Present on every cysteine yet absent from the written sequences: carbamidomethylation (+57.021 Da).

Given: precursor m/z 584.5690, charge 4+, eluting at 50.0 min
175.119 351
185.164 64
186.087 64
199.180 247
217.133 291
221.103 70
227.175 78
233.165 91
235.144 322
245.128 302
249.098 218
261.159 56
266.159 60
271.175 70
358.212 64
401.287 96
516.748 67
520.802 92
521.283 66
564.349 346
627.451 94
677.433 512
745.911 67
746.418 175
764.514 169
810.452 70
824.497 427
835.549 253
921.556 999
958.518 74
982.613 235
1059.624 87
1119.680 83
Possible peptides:
1. ILQHKDELNADHPFIYIIR (0.90)
Mods: none | Calculated monoisotopic mass: 2334.2485 Da | Bond coverage: 7 of 18 | Protein: Serpin B5 (SERPINB5, P36952) | Observed mass: 2334.247 Da | Order taken from the database: Q3-H12
Fragment annotation: {"921.56": "y7", "677.43": "y5", "824.50": "y6", "175.12": "y1", "564.35": "y4", "245.13": "internal PF", "217.13": "internal PF-CO", "199.18": "a2", "401.29": "y3", "233.17": "internal FI-CO", "227.18": "b2", "271.18": "y2-NH3", "358.21": "internal PFI", "186.09": "internal NA", "266.16": "internal HK", "261.16": "internal FI"}
Probable second peptide in the scan: YVGGQEHFAHLLILR (3+, m/z 584.99): y5 627.45, y6 764.51, y7 835.55, y8 982.61, y9 1119.68

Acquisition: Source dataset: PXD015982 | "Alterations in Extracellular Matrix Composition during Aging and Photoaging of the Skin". The biological material was derived from Homo sapiens. Protein cleavage by trypsin. The spectra were recorded on LTQ Orbitrap Velos.